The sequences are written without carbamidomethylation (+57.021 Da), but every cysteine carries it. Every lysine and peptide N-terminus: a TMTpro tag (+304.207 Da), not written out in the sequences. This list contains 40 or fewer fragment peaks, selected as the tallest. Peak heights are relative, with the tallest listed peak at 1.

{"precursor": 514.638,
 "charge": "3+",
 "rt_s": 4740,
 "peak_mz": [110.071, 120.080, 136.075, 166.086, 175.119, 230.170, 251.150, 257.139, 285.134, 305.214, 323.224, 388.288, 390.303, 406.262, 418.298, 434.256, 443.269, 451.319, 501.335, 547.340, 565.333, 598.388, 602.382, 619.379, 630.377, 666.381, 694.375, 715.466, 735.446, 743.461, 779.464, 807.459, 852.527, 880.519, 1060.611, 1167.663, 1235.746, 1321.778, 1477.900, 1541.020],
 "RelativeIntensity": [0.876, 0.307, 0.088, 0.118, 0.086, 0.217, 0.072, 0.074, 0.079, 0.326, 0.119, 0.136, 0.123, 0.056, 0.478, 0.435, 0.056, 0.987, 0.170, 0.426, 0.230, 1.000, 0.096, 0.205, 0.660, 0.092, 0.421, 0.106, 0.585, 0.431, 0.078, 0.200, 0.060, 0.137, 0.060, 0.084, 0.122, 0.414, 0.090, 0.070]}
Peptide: LM[Oxidation]ELHFK
Assignment confidence: almost certain
Chemical formula: C59[13C]14H118N12[15N]4O17S; Theoretical neutral mass: 1540.8933 Da; Intensity explained: 71%; Precursor neutral mass: 1540.892 Da; Residues whose order the peaks leave open: none
Fragment ions:
451.319: y1
598.388: y2
735.446: y3
418.298: b1
565.333: b2
694.375: b3
807.459: b4
1060.611: y6-CH4SO
501.335: b2-CH4SO
630.377: b3-CH4SO
743.461: b4-CH4SO
880.519: b5-CH4SO
390.303: a1
666.381: a3
779.464: a4
251.150: internal LH
257.139: internal HF-CO
285.134: internal HF
110.071: Imm-H
120.080: Imm-F
305.214: whole tag

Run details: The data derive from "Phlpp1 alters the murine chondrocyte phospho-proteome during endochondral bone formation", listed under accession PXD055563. Sample from Mus musculus. Conditions of this sample: material: chondrocytes; extract: total protein (unenriched); fraction: 01. Enzyme used for proteolysis: trypsin. Measurements were performed with Orbitrap Fusion Lumos as the instrument.